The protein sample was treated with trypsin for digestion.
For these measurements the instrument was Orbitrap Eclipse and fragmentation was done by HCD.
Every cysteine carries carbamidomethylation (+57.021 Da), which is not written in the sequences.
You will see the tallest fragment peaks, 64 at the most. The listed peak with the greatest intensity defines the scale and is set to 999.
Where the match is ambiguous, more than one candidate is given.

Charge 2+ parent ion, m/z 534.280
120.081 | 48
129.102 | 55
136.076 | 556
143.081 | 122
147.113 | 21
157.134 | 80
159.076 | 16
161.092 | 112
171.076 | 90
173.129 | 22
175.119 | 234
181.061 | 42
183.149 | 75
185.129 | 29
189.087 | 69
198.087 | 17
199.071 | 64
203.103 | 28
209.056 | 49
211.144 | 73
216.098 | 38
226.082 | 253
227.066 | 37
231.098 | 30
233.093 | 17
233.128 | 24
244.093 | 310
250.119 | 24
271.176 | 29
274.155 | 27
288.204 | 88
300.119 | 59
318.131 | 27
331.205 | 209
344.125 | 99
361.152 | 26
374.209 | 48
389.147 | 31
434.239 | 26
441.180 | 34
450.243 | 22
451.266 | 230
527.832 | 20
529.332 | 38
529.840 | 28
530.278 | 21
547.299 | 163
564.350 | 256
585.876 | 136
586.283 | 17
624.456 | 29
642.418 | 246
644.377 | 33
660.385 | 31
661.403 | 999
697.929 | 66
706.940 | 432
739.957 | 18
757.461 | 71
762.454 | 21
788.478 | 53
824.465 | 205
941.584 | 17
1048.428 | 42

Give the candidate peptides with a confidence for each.
1) ENYPLYIR: 0.99

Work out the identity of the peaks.
* 136.08 = immonium Y
* 175.12 = y1
* 183.15 = internal PL-CO
* 211.14 = internal PL
* 216.10 = a2
* 226.08 = b2-H2O
* 227.07 = b2-NH3
* 244.09 = b2
* 271.18 = y2-NH3
* 288.20 = y2
* 331.21 = y5++
* 374.21 = internal YPL
* 389.15 = b3-H2O
* 434.24 = y3-NH3
* 451.27 = y3
* 564.35 = y4
* 644.38 = y5-NH3
* 661.40 = y5
* 824.47 = y6
Probable co-eluting peptide: STELLIRKLPFQR/3 at m/z 534.32, with b2 189.09, b3 318.13, y3 450.24, y4 547.30, y5 660.39, y6 788.48